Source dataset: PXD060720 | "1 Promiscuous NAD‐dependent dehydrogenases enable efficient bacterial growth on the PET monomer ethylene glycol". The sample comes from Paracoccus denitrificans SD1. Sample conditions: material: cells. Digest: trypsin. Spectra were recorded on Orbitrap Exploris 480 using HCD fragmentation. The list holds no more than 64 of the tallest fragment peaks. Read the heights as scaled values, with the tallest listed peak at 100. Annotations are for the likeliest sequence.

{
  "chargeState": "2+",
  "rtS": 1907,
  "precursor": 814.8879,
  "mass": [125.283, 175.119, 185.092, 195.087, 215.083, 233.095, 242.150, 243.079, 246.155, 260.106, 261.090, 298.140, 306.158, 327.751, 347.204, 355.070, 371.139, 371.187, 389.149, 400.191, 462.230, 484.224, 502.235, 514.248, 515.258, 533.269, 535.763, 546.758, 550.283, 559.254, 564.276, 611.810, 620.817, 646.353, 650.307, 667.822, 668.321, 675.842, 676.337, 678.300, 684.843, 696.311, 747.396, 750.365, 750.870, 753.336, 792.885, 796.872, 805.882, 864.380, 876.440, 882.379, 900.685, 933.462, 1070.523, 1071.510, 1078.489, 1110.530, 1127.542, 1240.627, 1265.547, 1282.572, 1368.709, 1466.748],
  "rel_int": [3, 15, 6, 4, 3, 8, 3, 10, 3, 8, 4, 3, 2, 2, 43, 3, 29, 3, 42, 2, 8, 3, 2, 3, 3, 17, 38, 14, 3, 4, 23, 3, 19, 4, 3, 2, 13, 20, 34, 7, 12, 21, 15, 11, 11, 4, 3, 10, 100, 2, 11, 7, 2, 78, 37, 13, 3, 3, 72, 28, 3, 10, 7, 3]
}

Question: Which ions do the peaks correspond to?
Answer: y1 +R = 175.12, y2 +A = 246.16, y3 +T = 347.20, y4 +D = 462.23, y5 +A = 533.27, y6 +I = 646.35, y7 +T = 747.40, y8 +E = 876.44, y9 +G = 933.46, y10 +H = 1070.52, y10^2+ = 535.76, y11 +G = 1127.54, y11^2+ = 564.28, y12 +L = 1240.63, y12^2+ = 620.82, y13^2+ +Q = 684.84, y14^2+ +M = 750.37, b2 +EM = 261.09, b3 +Q = 389.15, b4 +L = 502.24, b5 +G = 559.25, b6 +H = 696.31, b7 +G = 753.34, b8 +E = 882.38, b12 = 1282.57, y5-H2O = 515.26, y11-NH3 = 1110.53, y12-H2O^2+ = 611.81, y13-H2O^2+ = 675.84, y13-NH3^2+ = 676.34, b2-H2O = 243.08, b3-H2O = 371.14, b4-H2O = 484.22, b6-H2O = 678.30, b10-H2O = 1078.49, b12-NH3 = 1265.55, a2 = 233.10, a6 = 668.32, prec-H2O^2+ = 805.88, int(GH) = 195.09, int(QL) = 242.15, int(MQ) = 260.11, y14^2+ M+1 = 750.87

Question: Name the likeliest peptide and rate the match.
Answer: EMQLGHGETIADTAR
P(correct): 99%

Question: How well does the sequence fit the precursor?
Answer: Taking 814.8885 as the calculated m/z, the error equals -0.7 ppm.

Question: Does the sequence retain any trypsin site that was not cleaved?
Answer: Missed sites: 0.

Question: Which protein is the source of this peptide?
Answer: Ornithine carbamoyltransferase (argF, A1B3N7), residues 81 to 95.